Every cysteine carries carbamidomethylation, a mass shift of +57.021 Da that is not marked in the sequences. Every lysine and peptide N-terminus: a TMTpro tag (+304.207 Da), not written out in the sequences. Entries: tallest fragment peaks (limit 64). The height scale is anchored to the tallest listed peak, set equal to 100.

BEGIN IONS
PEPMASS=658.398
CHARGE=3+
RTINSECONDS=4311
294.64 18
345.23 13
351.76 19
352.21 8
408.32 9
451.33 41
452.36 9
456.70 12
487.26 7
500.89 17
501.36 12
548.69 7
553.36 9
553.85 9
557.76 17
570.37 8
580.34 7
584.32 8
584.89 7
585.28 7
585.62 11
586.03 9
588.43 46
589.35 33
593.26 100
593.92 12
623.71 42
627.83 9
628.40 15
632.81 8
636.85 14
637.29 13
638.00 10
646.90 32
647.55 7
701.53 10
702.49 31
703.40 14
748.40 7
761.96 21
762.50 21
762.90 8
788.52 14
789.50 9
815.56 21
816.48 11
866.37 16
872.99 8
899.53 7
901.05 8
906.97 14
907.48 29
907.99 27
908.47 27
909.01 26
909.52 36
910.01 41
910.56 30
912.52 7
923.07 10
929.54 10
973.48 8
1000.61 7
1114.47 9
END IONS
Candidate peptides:
1. ANVLLNAGQSLHK: very strong
Mods: only the fixed ones
Elemental formula: C75[13C]14H151N21[15N]4O24
Calculated monoisotopic mass: 1972.1715 Da
Explained intensity: 37%
Cleavages seen: 8 of 12
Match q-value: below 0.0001
Protein's organism: Streptomyces formicae
Precursor neutral mass: 1972.172 Da
Order taken from the database: A1-L4, G8-Q9
Fragment annotation: y1 451.33, y2 588.43, y3 701.53, y4 788.52, y6 973.48, y6^2+ 487.26, b4 702.49, b5 815.56, b6 929.54, b7 1000.61, b7^2+ 500.89, b9^2+ 593.26, b12^2+ 761.96, y2-H2O 570.37, y5-NH3 899.53, b6-NH3 912.52, b10^2+ or y9^2+ 636.85, y1 iso1 452.36, b4 iso1 703.40, b5 iso1 816.48

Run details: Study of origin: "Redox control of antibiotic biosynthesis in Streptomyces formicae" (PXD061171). Species sampled: Streptomyces formicae. Biomass from SFM agar (5 days, cellophane) lysed in SDS, chloroform/methanol precipitation, trypsin digestion in SDC, TMT16plex labelling, pooled, high-pH reversed-phase fractionation, LC-MS/MS on Orbitrap Eclipse. Sample conditions: material: whole-cell biomass; medium: SFM agar; time: 5 days growth. The protease here was trypsin. Tandem mass spectra were obtained on Orbitrap Eclipse by means of CID fragmentation. Fragment m/z values are accurate only to about 0.5.